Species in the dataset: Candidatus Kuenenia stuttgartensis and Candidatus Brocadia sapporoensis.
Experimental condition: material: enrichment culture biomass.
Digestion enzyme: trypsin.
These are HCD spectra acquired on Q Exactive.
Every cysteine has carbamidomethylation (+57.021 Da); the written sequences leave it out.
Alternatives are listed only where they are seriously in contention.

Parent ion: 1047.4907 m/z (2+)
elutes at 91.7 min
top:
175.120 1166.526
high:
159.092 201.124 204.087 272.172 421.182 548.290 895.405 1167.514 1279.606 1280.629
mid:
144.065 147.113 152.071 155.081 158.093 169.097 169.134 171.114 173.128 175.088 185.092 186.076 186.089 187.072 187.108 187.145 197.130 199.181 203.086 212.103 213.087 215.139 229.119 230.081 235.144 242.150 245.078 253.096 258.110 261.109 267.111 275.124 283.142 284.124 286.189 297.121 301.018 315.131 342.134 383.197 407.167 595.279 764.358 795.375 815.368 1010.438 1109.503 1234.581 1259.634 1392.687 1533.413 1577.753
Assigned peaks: y1 = 175.120 | y4 = 548.290 | y6 = 764.358 | y7 = 895.405 | y8 = 1010.438 | y9 = 1109.503 | y10 = 1166.526 | y11 = 1279.606 | y12 = 1392.687 | y14 = 1577.753 | b2 = 203.086 | b8 = 815.368 | y1-NH3 = 158.093 | a2 = 175.088 | int(AGE) = 258.110 | int(GEQ-H2O) = 297.121 | int(GEQ) = 315.131
Putative IDs:
1) MAGEQGQIIGVDMTDEMLR, probability 99%
Mods: none | Calculated monoisotopic mass: 2092.9591 Da | Error: +3.7 ppm | Intensity explained: 35% | Bond coverage: 11 of 18 | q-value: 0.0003 | Measured neutral mass: 2092.967 Da | Residues whose order the peaks leave open: M1-A2, G3-Q5, G6-Q7, T14-D15, E16-L18